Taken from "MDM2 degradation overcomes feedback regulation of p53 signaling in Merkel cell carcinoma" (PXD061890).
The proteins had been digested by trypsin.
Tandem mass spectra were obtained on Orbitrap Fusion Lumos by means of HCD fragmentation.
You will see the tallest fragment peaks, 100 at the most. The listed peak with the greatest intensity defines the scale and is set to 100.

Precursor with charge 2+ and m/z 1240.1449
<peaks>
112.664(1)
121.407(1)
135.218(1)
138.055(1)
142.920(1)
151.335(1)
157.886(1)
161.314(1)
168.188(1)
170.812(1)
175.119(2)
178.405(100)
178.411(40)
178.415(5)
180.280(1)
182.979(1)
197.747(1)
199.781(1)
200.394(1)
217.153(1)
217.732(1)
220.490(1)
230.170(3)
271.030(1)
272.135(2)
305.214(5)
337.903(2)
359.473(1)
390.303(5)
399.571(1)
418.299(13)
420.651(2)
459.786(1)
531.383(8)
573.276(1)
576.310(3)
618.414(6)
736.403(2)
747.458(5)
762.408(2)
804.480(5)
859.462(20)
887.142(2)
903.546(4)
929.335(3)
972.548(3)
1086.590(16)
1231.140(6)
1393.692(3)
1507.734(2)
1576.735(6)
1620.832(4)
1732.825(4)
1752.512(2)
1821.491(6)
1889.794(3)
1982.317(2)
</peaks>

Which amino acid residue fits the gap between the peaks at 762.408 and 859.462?
The gap is 97.054, which matches proline (P), residue mass 97.053.

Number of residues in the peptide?
Residues: 20.

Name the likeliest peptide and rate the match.
1. (tmtpro)-LLSEGVC(cam)TNDNIPSVSSINR (99%)

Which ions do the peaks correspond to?
y8 = 859.46; y10 = 1086.59; b1 = 418.30; b2 = 531.38; precursor-H2O²⁺ = 1231.14; y14 = 1576.74; b3 = 618.41; b4 = 747.46; a1 = 390.30; b5 = 804.48; cleaved tag = 305.21; b6 = 903.55; y16 = 1732.83; b12 = 1620.83; y5 = 576.31; b10 = 1393.69; y9 = 972.55; y1 = 175.12; b11 = 1507.73; y2-NH3 = 272.14; y7 = 762.41

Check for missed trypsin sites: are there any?
None present.

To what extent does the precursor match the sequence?
theoretical_mz=1240.1427; error=+1.8 ppm.